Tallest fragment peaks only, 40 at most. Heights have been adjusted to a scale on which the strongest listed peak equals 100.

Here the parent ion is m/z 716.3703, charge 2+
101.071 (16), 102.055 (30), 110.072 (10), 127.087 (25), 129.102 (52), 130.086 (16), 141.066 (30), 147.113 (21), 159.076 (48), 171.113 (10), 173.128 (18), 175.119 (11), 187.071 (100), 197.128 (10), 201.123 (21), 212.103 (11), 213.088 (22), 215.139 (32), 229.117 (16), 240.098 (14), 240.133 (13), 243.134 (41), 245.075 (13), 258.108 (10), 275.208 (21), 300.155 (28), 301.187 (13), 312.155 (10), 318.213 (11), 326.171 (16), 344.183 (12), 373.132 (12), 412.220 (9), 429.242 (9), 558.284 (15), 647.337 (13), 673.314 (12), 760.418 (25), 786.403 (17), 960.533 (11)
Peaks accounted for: nothing assigned
Top hit: no reliable match

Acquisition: Proteins were cut into peptides with trypsin. The method of fragmentation was HCD.